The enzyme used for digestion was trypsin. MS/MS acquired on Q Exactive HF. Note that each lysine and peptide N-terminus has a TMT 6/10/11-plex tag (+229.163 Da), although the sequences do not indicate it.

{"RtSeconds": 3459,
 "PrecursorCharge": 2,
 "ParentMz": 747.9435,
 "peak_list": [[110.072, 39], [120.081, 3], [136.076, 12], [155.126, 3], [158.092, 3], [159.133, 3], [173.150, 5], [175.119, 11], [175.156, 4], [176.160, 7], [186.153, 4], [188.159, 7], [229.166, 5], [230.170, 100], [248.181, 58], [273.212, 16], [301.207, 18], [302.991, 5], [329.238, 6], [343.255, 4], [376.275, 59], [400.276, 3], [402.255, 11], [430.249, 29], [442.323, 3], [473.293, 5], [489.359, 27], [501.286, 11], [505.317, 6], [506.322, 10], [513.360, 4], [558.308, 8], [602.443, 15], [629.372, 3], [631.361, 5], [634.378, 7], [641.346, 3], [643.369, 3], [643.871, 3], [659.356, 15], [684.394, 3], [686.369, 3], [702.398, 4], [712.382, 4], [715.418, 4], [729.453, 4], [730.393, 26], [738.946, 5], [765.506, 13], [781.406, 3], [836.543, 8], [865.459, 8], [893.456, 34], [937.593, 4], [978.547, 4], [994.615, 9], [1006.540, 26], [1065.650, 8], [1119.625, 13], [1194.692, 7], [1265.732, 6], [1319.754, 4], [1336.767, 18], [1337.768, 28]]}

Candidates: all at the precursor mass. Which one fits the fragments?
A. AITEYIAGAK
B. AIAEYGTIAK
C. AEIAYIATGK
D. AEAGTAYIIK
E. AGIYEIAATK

AEAGTAYIIK, listed as D.

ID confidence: 99%
Identified fragments:
| m/z | ion |
|---|---|
| 136.08 | imm(Y) |
| 230.17 | tag ion |
| 273.21 | a1 |
| 301.21 | b1 |
| 376.28 | y1 |
| 402.26 | a2 |
| 430.25 | b2 |
| 473.29 | a3 |
| 489.36 | y2 |
| 501.29 | b3 |
| 558.31 | b4 |
| 602.44 | y3 |
| 631.36 | a5 |
| 641.35 | b5-H2O |
| 659.36 | b5 |
| 702.40 | a6 |
| 712.38 | b6-H2O |
| 730.39 | b6 |
| 738.95 | precursor-H2O++ |
| 765.51 | y4 |
| 836.54 | y5 |
| 865.46 | a7 |
| 893.46 | b7 |
| 937.59 | y6 |
| 978.55 | a8 |
| 994.62 | y7 |
| 1006.54 | b8 |
| 1065.65 | y8 |
| 1119.63 | b9 |
| 1194.69 | y9 |